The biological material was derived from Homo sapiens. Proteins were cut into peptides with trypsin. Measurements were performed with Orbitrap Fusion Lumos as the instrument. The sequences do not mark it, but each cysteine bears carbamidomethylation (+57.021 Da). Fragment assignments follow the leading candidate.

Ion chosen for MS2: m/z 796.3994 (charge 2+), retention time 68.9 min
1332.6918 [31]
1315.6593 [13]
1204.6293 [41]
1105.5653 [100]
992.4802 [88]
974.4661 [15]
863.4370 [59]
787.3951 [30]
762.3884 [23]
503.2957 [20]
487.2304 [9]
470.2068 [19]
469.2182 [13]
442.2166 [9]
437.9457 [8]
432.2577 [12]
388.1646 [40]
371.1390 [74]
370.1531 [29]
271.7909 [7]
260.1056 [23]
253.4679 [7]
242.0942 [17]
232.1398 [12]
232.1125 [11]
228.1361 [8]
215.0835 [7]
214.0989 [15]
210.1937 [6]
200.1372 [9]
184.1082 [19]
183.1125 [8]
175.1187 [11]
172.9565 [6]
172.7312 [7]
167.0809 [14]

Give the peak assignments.
175.1187 -> y1, 232.1398 -> y2, 432.2577 -> y4, 503.2957 -> y5, 762.3884 -> y7, 863.4370 -> y8, 992.4802 -> y9, 1105.5653 -> y10, 1204.6293 -> y11, 1332.6918 -> y12, 260.1056 -> b2, 388.1646 -> b3, 487.2304 -> b4, 974.4661 -> y9-H2O, 1315.6593 -> y12-NH3, 242.0942 -> b2-H2O, 370.1531 -> b3-H2O, 371.1390 -> b3-NH3, 469.2182 -> b4-H2O, 470.2068 -> b4-NH3, 232.1125 -> a2, 787.3951 -> precursor-H2O^2

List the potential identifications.
QMQVLETCVATVGR
Match probability: 0.99

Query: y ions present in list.
y1, y2, y4, y5, y7, y8, y9, y10, y11 and y12.